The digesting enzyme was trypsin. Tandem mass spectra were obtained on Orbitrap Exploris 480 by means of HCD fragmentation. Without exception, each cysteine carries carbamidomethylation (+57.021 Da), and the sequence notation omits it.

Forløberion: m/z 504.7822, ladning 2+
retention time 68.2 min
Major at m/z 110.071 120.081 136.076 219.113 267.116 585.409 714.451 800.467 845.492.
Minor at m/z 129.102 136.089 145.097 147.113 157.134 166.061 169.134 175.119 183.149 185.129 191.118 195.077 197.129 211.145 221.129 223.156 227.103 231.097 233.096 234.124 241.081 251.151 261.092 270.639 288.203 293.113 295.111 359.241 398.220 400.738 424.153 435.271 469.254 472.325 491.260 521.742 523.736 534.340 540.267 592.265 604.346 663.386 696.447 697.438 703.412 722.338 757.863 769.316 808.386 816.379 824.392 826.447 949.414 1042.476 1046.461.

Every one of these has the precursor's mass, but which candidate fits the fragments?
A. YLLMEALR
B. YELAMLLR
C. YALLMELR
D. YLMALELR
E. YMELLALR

The answer is E, YMELLALR.

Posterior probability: 0.99
Fragment matches:
imm. Y 136.076
int LA-28 157.134
y1 175.119
int LA 185.129
int ME-28 233.096
int ME 261.092
a2 267.116
y2 288.203
b2 295.111
y3 359.241
b3 424.153
y4 472.325
y5 585.409
y6-18 696.447
y6 714.451
y7 845.492